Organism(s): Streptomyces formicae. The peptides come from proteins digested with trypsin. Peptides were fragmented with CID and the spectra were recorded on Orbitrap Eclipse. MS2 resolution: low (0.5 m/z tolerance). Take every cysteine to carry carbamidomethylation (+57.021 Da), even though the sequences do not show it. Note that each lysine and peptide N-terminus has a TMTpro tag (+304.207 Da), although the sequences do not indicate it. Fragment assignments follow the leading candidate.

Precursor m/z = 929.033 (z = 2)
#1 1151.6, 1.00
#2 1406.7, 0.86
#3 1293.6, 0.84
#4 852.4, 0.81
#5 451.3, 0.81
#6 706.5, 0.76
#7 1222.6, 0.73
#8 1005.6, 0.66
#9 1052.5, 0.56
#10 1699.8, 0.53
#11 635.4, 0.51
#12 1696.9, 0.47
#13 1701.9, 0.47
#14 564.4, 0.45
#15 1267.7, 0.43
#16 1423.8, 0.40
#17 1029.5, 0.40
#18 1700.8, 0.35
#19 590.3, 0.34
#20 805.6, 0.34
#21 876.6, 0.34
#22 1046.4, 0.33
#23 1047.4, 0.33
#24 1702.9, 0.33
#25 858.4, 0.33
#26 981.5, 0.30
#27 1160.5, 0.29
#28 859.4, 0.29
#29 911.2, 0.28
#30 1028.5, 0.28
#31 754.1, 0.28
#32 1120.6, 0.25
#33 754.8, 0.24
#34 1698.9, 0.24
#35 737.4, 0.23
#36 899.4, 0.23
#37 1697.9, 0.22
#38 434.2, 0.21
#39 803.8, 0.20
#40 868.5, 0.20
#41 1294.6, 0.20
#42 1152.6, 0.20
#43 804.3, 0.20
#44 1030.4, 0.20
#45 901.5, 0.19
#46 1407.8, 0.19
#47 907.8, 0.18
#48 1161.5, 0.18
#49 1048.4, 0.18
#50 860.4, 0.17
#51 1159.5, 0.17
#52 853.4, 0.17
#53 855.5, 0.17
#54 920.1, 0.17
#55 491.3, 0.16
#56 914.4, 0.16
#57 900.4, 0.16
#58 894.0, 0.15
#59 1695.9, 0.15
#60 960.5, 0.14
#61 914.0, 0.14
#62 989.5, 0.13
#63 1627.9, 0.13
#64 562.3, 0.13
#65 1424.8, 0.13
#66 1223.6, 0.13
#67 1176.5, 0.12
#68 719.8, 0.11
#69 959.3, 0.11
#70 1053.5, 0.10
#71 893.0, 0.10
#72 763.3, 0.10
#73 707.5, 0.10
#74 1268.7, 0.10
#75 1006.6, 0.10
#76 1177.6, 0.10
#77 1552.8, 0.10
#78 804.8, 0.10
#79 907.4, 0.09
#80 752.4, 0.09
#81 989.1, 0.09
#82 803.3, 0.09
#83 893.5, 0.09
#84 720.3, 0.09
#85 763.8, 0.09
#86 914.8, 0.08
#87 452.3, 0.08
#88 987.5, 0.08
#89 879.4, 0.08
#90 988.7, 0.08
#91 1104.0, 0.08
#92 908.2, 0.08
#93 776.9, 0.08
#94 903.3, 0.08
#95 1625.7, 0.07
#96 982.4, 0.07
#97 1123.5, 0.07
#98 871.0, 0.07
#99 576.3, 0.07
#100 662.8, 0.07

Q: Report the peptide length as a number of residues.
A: 12 residues long.

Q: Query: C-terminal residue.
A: Lysine, K.

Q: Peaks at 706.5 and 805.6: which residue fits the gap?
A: The observed gap, 99.1, agrees with the residue mass of valine (V), 99.1.

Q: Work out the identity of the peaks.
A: 451.3 y(1) | 564.4 y(2) | 635.4 y(3) | 706.5 y(4) | 805.6 y(5) | 876.6 y(6) | 1005.6 y(7) | 1120.6 y(8) | 1267.7 y(9) | 1423.8 y(11) | 434.2 b(1) | 491.3 b(2) | 590.3 b(3) | 737.4 b(4) | 852.4 b(5) | 981.5 b(6) | 1052.5 b(7) | 1151.6 b(8) | 1222.6 b(9) | 1293.6 b(10) | 1406.7 b(11) | 562.3 a(3) | 1123.5 a(8) | 920.1 precursor-H2O²⁺ | 452.3 y(1) iso1 | 707.5 y(4) iso1 | 853.4 b(5) iso1 | 982.4 b(6) iso1 | 1006.6 y(7) iso1 | 1053.5 b(7) iso1 | 1152.6 b(8) iso1 | 1223.6 b(9) iso1 | 1268.7 y(9) iso1 | 1294.6 b(10) iso1 | 1407.8 b(11) iso1 | 1424.8 y(11) iso1

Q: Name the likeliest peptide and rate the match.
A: EGVFDEAVAAIK (prob. 99%)